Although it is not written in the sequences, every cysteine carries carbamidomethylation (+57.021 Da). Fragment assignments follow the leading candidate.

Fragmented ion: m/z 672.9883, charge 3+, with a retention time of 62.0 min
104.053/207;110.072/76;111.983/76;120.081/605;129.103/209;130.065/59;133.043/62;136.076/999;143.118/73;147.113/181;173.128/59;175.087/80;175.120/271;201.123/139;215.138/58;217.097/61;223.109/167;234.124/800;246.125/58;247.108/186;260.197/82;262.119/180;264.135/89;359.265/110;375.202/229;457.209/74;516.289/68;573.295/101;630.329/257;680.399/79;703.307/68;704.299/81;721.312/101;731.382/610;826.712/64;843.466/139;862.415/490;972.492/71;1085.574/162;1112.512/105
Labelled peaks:
| m/z | ion |
|---|---|
| 175.12 | y(1) |
| 516.29 | y(4) |
| 630.33 | y(5) |
| 731.38 | y(6) |
| 862.42 | y(7) |
| 1112.51 | y(9) |
| 721.31 | b(6) |
| 703.31 | b(6)-H2O |
| 704.30 | b(6)-NH3 |
| 264.14 | a(2) |
| 173.13 | int(SL-CO) |
| 201.12 | int(SL) |
| 104.05 | imm M |
| 136.08 | imm Y |
Proposed sequence: QYSLNDLASYMTNNNIR
Probability correct: 90%
Modified residues: none | Chemical formula: C85H133N25O30S | Calculated mass: 2015.9371 Da | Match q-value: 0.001 | Order taken from the database: Q1-D6, L7-A8, S9-Y10, N14-I16

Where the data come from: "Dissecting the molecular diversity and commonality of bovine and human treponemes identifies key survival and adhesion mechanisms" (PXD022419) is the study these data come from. Experimental condition: organism: Treponema pedis; material: cell pellet. Digestion protease: trypsin. The peptides were measured on Q Exactive.